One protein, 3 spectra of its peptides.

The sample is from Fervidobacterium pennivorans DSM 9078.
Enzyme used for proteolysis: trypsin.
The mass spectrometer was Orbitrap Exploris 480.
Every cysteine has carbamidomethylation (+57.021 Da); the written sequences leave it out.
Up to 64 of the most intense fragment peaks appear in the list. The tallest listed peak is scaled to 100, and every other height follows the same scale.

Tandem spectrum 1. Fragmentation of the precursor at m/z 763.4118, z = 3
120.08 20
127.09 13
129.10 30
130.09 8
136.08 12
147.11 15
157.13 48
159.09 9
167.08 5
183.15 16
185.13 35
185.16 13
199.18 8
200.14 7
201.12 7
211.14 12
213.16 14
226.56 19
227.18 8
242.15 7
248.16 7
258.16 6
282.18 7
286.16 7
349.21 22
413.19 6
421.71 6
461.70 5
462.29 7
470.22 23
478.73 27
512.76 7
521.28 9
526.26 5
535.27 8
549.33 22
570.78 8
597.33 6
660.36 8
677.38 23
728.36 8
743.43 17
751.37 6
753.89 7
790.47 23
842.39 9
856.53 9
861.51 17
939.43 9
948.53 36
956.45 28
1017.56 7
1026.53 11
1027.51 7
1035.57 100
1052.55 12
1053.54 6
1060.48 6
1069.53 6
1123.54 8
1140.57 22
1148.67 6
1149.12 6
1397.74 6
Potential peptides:
1. IAPLKEEMNNISSALQSITTK (99%)
Peak assignments: 147.11 (y1 +K), 248.16 (y2 +T), 349.21 (y3 +T), 462.29 (y4 +I), 549.33 (y5 +S), 677.38 (y6 +Q), 790.47 (y7 +L), 861.51 (y8 +A), 948.53 (y9 +S), 1035.57 (y10 +S), 1052.55 (y19²⁺), 185.13 (b2 +IA), 282.18 (b3 +P), 1026.53 (b9), 1140.57 (b10 +N), 570.78 (b10²⁺), 129.10 (y1-H2O), 130.09 (y1-NH3), 660.36 (y6-NH3), 1017.56 (y10-H2O), 1123.54 (b10-NH3), 157.13 (a2), 183.15 (int PL-CO), 201.12 (int IS), 211.14 (int PL), 242.15 (int LQ), 597.33 (int PLKEE), 728.36 (int PLKEEM)

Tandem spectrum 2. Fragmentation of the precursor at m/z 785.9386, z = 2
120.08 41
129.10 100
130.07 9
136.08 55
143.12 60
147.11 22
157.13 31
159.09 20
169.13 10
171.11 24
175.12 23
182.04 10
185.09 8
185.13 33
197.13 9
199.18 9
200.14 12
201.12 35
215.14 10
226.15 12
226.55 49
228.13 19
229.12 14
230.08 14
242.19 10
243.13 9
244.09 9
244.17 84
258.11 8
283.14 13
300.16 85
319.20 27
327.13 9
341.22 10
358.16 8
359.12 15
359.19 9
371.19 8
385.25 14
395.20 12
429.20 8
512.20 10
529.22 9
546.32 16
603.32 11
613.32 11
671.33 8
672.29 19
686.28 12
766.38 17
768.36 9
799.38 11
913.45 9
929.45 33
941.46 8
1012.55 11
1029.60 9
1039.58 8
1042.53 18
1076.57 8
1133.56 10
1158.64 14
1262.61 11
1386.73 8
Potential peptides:
1. LADIEQELLNLKAT (99%)
Peak assignments: 319.20 (y3 +KAT), 546.32 (y5 +NL), 1029.60 (y9), 1158.64 (y10 +E), 185.13 (b2 +LA), 300.16 (b3 +D), 799.38 (b7), 157.13 (a2)

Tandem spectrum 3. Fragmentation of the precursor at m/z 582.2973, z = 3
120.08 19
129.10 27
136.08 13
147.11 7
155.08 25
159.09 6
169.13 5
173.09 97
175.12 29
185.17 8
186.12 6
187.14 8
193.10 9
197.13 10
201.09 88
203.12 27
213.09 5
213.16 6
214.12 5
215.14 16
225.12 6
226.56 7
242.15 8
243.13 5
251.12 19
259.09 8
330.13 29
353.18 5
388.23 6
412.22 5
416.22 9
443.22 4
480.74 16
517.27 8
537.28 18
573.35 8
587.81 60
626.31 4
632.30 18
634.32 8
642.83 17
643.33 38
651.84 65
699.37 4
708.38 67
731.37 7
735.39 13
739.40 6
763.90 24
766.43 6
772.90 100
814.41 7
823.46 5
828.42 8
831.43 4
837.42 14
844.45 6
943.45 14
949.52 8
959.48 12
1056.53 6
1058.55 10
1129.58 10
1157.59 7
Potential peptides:
1. AEELQTIEEELRER (99%)
Peak assignments: 175.12 (y1 +R), 573.35 (y4 +LRE), 831.43 (y6 +EE), 416.22 (y6²⁺), 480.74 (y7²⁺ +E), 537.28 (y8²⁺ +I), 587.81 (y9²⁺ +T), 651.84 (y10²⁺ +Q), 708.38 (y11²⁺ +L), 772.90 (y12²⁺ +E), 837.42 (y13²⁺ +E), 201.09 (b2 +AE), 330.13 (b3 +E), 814.41 (y6-NH3), 943.45 (y7-NH3), 1056.53 (y8-NH3), 1157.59 (y9-NH3), 642.83 (y10-H2O²⁺), 643.33 (y10-NH3²⁺), 699.37 (y11-H2O²⁺), 763.90 (y12-H2O²⁺), 828.42 (y13-H2O²⁺), 173.09 (a2), 187.14 (int TI-CO), 197.13 (int TI-H2O), 215.14 (int TI), 225.12 (int EL-H2O), 242.15 (int LQ), 243.13 (int EL), 259.09 (int EE)

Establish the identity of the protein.
Uncharacterized protein (Ferpe_1377, H9UD60).

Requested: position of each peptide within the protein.
AEELQTIEEELRER (51-64), LADIEQELLNLKAT (99-112), IAPLKEEMNNISSALQSITTK (293-313).

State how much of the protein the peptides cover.
Coverage = 49/358 residues = 14%.